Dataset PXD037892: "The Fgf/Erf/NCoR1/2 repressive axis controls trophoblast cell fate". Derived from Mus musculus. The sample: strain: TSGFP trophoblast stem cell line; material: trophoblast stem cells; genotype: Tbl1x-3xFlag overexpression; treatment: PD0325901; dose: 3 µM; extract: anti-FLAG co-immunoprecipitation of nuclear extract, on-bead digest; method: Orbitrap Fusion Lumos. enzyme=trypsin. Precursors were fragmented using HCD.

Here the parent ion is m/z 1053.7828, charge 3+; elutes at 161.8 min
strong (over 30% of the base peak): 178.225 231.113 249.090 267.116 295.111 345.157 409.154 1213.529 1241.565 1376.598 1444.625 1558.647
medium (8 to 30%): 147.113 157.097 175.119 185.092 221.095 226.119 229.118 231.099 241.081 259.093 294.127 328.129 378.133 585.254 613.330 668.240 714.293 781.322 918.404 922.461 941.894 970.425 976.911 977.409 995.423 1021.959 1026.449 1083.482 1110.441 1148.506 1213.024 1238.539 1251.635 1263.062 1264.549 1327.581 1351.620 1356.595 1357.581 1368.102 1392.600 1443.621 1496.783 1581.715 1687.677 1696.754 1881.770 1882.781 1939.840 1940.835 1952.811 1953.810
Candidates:
- M(+15.99)TEEEVEMLVAGHEDSN(+0.98)GC(+45.99)INYEELVR	98%
Share of listed intensity explained: 35%; Bond coverage: 14 of 26; Precursor neutral mass: 3158.327 Da; Stretches of unproven order: M1-T2, E4-V6, M8-L9, G12-H13, G18-I20, N21-V26
Assignments: 175.119 y1, 185.092 b2-CH4SO, 221.095 a2, 249.090 b2, 378.133 b3, 922.461 y7, 976.911 y17++, 977.409 y17++ iso1, 1026.449 y18++, 1110.441 b20-H2O++, 1148.506 y20++, 1213.024 y21++, 1241.565 y10, 1356.595 y11, 1443.621 y12, 1444.625 y12 iso1, 1558.647 y13, 1687.677 y14, 1881.770 y16, 1882.781 y16 iso1, 1952.811 y17, 1953.810 y17 iso1